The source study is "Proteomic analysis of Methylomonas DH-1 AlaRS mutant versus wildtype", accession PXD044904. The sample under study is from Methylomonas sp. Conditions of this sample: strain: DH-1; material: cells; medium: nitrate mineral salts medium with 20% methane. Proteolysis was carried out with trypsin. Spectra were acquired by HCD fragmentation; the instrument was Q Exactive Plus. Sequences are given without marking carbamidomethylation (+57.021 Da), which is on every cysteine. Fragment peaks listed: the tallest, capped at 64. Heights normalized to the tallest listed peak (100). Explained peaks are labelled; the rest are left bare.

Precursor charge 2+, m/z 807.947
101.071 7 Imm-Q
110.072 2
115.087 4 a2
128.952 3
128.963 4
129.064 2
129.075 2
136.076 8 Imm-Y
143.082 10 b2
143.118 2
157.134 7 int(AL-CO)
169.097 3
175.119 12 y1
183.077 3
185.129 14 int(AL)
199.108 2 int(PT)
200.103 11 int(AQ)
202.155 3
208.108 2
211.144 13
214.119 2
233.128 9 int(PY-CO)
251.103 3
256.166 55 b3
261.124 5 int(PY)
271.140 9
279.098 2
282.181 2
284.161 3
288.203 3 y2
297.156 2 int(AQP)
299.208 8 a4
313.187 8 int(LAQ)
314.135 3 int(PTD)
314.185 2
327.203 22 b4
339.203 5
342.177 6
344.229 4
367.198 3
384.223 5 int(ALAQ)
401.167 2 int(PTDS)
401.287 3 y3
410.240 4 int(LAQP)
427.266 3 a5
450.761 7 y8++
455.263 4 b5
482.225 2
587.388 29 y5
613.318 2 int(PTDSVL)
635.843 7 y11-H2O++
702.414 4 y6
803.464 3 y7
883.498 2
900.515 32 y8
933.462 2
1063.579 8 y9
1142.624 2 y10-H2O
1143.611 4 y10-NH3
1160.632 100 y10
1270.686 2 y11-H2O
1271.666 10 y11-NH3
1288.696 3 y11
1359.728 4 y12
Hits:
- AALAQPYPTDSVLLR [0.99]
Molecular formula: C73H119N19O22 | Theoretical neutral mass: 1613.8777 Da | Matched intensity: 83% | Source protein: Uncharacterized protein (A1356_09005, A0A291IE17)